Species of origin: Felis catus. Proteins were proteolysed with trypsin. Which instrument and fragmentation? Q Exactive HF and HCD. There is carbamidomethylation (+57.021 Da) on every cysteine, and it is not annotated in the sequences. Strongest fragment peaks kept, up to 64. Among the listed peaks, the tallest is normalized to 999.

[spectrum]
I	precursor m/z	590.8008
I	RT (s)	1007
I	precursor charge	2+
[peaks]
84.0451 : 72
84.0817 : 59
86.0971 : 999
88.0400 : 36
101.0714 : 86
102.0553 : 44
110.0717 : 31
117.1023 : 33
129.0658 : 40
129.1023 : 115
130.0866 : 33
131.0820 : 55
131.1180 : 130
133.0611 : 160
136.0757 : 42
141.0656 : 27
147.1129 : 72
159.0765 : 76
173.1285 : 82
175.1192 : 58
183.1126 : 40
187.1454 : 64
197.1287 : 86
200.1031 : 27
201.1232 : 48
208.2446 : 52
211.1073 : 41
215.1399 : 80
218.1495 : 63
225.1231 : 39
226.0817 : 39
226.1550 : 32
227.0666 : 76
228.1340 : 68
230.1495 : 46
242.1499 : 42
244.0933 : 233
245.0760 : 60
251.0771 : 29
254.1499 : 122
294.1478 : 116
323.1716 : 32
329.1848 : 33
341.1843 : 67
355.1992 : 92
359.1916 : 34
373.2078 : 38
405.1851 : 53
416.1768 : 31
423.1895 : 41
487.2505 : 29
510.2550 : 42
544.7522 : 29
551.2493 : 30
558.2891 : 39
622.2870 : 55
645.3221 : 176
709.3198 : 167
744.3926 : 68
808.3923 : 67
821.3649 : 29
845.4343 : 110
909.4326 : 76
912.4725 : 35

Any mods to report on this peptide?
Yes, the peptide is modified: oxidation on M10.

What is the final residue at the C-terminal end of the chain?
It is lysine (K).

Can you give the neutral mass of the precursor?
It comes to 1179.587 Da, via (m/z − 1.00728) × 2.

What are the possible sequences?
{"GTITVSAQEM(+15.99)K": "99%"}

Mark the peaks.
84.0451: immonium E-H2O
84.0817: immonium K-NH3
86.0971: immonium L/I
101.0714: immonium Q
102.0553: immonium E
129.1023: y1-H2O
130.0866: y1-NH3
131.0820: a2
141.0656: b2-H2O
147.1129: y1
159.0765: b2
173.1285: int. TV-CO
183.1126: int. TV-H2O
187.1454: int. TI-CO
197.1287: int. TI-H2O
200.1031: int. AQ
201.1232: int. TV
215.1399: int. TI
230.1495: y2-CH4SO
254.1499: b3-H2O
294.1478: y2
355.1992: b4-H2O
359.1916: y3-CH4SO
373.2078: b4
416.1768: int. SAQE
423.1895: y3
487.2505: y4-CH4SO
551.2493: y4
558.2891: y5-CH4SO
622.2870: y5
645.3221: y6-CH4SO
709.3198: y6
744.3926: y7-CH4SO
808.3923: y7
845.4343: y8-CH4SO
909.4326: y8

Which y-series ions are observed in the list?
y1, y2, y3, y4, y5, y6, y7 and y8.